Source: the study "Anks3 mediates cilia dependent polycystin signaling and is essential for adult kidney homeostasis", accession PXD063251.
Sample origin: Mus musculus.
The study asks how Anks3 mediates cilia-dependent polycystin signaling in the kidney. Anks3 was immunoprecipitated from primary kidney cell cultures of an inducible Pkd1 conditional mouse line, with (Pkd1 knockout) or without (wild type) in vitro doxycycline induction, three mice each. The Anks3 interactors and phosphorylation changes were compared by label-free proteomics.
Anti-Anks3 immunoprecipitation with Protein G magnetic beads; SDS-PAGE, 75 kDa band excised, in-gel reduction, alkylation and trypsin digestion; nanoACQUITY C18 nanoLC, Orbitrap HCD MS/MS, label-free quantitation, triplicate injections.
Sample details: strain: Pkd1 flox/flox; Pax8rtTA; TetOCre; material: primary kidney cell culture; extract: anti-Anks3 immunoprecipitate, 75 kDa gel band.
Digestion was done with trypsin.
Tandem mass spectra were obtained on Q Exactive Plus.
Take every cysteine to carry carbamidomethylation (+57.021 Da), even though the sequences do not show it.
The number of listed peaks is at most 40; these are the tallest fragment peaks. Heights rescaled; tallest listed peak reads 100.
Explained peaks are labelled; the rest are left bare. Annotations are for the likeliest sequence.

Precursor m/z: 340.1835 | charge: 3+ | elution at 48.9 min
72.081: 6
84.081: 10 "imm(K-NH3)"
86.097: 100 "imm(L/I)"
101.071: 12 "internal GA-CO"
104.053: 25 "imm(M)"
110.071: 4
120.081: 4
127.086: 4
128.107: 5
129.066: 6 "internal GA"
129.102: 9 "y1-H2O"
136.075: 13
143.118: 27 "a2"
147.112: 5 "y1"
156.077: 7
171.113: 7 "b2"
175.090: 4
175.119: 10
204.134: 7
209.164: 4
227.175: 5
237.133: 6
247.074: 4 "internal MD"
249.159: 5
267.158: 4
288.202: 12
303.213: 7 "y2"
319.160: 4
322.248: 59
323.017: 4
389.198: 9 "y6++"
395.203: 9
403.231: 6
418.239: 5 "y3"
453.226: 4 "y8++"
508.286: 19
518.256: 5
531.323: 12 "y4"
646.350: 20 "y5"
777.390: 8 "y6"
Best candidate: LGAMDLDRK [0.99]
Molecular formula: C42H75N13O14S; Precursor error: +0.9 ppm; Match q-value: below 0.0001; Species: Mus musculus; Measured neutral mass: 1017.529 Da